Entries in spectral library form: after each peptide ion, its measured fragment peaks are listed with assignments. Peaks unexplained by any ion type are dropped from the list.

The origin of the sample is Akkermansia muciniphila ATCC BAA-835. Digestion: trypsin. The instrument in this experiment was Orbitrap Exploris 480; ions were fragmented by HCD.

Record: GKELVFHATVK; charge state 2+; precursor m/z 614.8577
110.0713 | 999 (Imm-H)
129.1023 | 896 (y1-H2O)
130.0863 | 292 (y1-NH3)
147.1129 | 535 (y1)
169.0975 | 82 (b2-NH3)
186.1241 | 187 (b2)
297.1551 | 89 (b3-H2O)
315.1670 | 107 (b3)
428.2523 | 63 (b4)
555.3300 | 88 (y5)
702.3928 | 205 (y6)
801.4562 | 167 (y7)
914.5468 | 192 (y8)
1043.5901 | 204 (y9)
Reliability: near certain, 99%

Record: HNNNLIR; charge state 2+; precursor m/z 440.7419
110.0712 | 999 (Imm-H)
158.0919 | 23 (y1-NH3)
175.1189 | 174 (y1)
224.1137 | 17 (a2)
229.0931 | 24 (int(NN))
235.0824 | 48 (b2-NH3)
252.1090 | 159 (b2)
271.1770 | 18 (y2-NH3)
288.2013 | 17 (y2)
343.1363 | 23 (int(NNN))
348.1403 | 21 (b3-H2O)
401.2858 | 21 (y3)
431.7390 | 38 (precursor-H2O 2+)
432.2304 | 304 (precursor-NH3 2+)
456.2201 | 26 (int(NNNL))
480.1962 | 46 (b4)
515.3306 | 55 (y4)
576.2521 | 19 (b5-NH3)
593.2775 | 63 (b5)
612.3452 | 41 (y5-NH3)
629.3718 | 314 (y5)
678.3709 | 17 (a6)
689.3336 | 15 (b6-NH3)
706.3661 | 25 (b6)
726.3854 | 108 (y6-NH3)
743.4154 | 893 (y6)
Reliability: near certain, 99%